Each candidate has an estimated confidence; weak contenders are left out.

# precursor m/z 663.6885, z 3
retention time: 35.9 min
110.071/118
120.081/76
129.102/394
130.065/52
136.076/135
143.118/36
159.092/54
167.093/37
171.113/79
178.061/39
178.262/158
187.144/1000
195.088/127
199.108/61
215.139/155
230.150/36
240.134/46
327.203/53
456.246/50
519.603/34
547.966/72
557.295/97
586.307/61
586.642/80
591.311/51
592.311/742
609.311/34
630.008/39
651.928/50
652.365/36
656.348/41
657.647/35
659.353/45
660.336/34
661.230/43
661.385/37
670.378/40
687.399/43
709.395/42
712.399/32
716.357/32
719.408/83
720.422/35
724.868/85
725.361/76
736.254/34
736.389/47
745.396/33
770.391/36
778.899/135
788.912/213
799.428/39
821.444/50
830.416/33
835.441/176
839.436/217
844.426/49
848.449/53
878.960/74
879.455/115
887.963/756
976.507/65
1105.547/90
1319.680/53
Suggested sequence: TLPTKETIEQEKRSEIS (99%)
Modified residues: none
Matched intensity: 62%
Backbone bonds with an ion: 12 of 16
Measured neutral mass: 1988.044 Da
Peak identities:
110.071/118 (unassigned)
120.081/76 (unassigned)
129.102/394 (unassigned)
130.065/52 (unassigned)
136.076/135 (unassigned)
143.118/36 (unassigned)
159.092/54 (unassigned)
167.093/37 (unassigned)
171.113/79 (int PT-CO)
178.061/39 (unassigned)
178.262/158 (unassigned)
187.144/1000 (a(2))
195.088/127 (unassigned)
199.108/61 (int PT)
215.139/155 (b(2))
230.150/36 (int TK)
240.134/46 (unassigned)
327.203/53 (int PTK)
456.246/50 (int PTKE)
519.603/34 (unassigned)
547.966/72 (unassigned)
557.295/97 (int PTKET)
586.307/61 (unassigned)
586.642/80 (unassigned)
591.311/51 (y(5))
592.311/742 (y(15)(3+))
609.311/34 (unassigned)
630.008/39 (y(16)(3+))
651.928/50 (unassigned)
652.365/36 (b(6)-H2O)
656.348/41 (unassigned)
657.647/35 (unassigned)
659.353/45 (unassigned)
660.336/34 (unassigned)
661.230/43 (unassigned)
661.385/37 (unassigned)
670.378/40 (b(6))
687.399/43 (unassigned)
709.395/42 (unassigned)
712.399/32 (unassigned)
716.357/32 (y(12)-NH3(2+))
719.408/83 (y(6))
720.422/35 (unassigned)
724.868/85 (y(12)(2+))
725.361/76 (unassigned)
736.254/34 (unassigned)
736.389/47 (unassigned)
745.396/33 (unassigned)
770.391/36 (unassigned)
778.899/135 (unassigned)
788.912/213 (y(13)(2+))
799.428/39 (unassigned)
821.444/50 (b(14)(2+))
830.416/33 (unassigned)
835.441/176 (unassigned)
839.436/217 (y(14)(2+))
844.426/49 (unassigned)
848.449/53 (y(7))
878.960/74 (y(15)-H2O(2+))
879.455/115 (y(15)-NH3(2+))
887.963/756 (y(15)(2+))
976.507/65 (y(8))
1105.547/90 (y(9))
1319.680/53 (y(11))

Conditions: The sample originates from Homo sapiens. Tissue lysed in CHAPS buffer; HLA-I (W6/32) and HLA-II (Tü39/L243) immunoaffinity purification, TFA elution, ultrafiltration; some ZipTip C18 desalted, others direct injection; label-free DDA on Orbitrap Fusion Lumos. The analysis was done without digesting the sample with a protease. Note that the data were acquired on Orbitrap Fusion Lumos with HCD fragmentation.